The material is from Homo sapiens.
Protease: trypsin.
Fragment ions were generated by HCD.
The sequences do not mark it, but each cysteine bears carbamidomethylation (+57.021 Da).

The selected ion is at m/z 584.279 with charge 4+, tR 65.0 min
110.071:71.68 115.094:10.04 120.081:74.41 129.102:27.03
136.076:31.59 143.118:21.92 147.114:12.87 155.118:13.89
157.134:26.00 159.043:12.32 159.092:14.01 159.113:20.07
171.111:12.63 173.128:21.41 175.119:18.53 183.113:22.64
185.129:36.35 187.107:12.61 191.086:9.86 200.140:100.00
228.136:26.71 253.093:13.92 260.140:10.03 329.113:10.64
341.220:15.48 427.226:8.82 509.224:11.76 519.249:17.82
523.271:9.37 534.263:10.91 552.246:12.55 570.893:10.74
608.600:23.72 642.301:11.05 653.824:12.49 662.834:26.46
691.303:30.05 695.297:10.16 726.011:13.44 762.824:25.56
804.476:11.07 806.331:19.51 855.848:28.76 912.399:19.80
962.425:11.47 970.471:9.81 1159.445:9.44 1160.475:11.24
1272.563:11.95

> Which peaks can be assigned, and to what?
y1 +R (175.119); y4 +EQS (519.249); y6 +GD (691.303); y7 +D (806.331); y10 +SEH (1159.445); y11 +L (1272.563); y13++ +HD (762.824); y15++ +GE (855.848); y16++ +L (912.399); y16+++ (608.600); b2 +NL (228.136); b3 +I (341.220); b10-NH3++ (523.271); a2 (200.140); internal IA-CO (157.134); internal IA (185.129); internal HD (253.093); imm. H (110.071)

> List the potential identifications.
* NLIAVLGEHDLSEHDGDEQSR (secure, 99%)

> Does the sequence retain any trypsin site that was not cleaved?
No site was missed.

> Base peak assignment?
The ion a2 accounts for m/z 200.140: the first 2 residues (NL), charge 1+, minus CO.

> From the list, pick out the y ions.
y1, y4, y6, y7, y10, y11, y13, y15 and y16.